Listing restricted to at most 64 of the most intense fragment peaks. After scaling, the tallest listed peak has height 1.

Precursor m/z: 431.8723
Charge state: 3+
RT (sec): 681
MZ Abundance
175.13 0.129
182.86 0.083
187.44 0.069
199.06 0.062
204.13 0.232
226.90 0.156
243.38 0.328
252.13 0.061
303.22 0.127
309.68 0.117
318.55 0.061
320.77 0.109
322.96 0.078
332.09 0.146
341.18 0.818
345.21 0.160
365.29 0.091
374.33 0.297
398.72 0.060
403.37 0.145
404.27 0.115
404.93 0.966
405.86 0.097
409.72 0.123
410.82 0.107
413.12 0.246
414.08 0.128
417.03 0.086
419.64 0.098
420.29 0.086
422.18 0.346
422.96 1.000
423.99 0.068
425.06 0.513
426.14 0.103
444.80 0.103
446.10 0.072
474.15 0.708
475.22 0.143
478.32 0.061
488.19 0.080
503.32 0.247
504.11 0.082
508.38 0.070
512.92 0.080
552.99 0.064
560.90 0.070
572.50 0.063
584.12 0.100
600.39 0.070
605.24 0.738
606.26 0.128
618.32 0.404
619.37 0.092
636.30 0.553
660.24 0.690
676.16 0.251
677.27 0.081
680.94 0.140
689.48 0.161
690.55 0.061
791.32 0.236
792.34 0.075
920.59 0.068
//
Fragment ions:
* 175.13 = y1 +R
* 303.22 = y2 +K
* 374.33 = y3 +A
* 503.32 = y4 +E
* 252.13 = y4(2+)
* 618.32 = y5 +D
* 309.68 = y5(2+)
* 689.48 = y6 +A
* 345.21 = y6(2+)
* 474.15 = b4
* 605.24 = b5 +M
* 676.16 = b6 +A
* 791.32 = b7 +D
* 600.39 = y5-18
* 475.22 = b4 M+1
* 606.26 = b5 M+1
* 619.37 = y5 M+1
* 677.27 = b6 M+1
* 690.55 = y6 M+1
* 792.34 = b7 M+1
Sequence: RMDAMADEAKR
Probability: 0.99
Lower-ranked matches: none
Modified residues: none
Calculated monoisotopic mass: 1292.5965 Da
Precursor mass error: -1.1 ppm
Bond coverage: 7 of 10
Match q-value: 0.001
From protein: Uncharacterized protein (Amuc_1985, B2UNT0)
Position in protein: 518-528
Measured neutral mass: 1292.595 Da
Order taken from the database: R1-A4

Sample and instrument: The sample originates from Akkermansia muciniphila ATCC BAA-835. Experimental condition: strain: Muc T (ATCC BAA-835); material: cells; genotype: wild type; medium: basal medium with 0.5% purified mucin; time: 15 h. The proteins had been digested by trypsin. MS instrument: LTQ Orbitrap | fragmentation: CID. Low-resolution MS/MS; allow 0.5 m/z on fragment masses.